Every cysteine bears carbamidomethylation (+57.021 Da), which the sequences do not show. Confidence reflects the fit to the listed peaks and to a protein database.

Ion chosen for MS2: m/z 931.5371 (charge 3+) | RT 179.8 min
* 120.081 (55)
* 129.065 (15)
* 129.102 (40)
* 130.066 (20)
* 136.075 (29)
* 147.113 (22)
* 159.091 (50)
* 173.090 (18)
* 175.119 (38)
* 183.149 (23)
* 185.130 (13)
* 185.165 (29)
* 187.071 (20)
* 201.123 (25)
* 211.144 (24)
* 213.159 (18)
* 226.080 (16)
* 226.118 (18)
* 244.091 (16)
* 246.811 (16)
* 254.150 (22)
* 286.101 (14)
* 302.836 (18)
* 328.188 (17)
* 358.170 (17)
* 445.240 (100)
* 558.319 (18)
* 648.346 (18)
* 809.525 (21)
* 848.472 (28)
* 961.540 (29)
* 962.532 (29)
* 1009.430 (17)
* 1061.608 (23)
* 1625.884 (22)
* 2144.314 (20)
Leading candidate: LVDVLLRPEITVFEPLWTLIPSNK
ID confidence: high, 90%
PTMs: none
Calculated monoisotopic mass: 2791.5888 Da
Error: +0.2 ppm
Matched intensity: 43%
Bonds covered: 7 of 23
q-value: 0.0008
From protein: Bifunctional glutathionylspermidine synthetase/amidase [includes: glutathionylspermidine synthase and glutathionylspermidine amidase (gsp, B4EUC1)
Residues: 475-498
Measured neutral mass: 2791.589 Da
Peaks accounted for: y1 (147.113) | y4 (445.240) | y5 (558.319) | b2 (213.159) | b3 (328.188) | b7 (809.525) | b18(2+) (1061.608) | y1-H2O (129.102) | a2 (185.165) | imm F (120.081) | imm W (159.091)

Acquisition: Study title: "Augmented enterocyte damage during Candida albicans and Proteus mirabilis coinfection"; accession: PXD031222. Organisms in this study: Candida albicans and Proteus mirabilis HI4320. Recorded for this sample: strain: HI4320; medium: KBM cell culture medium; treatment: none (unconditioned medium); time: 5 h. Proteins were subjected to digestion with trypsin. Note that the instrument was Q Exactive HF.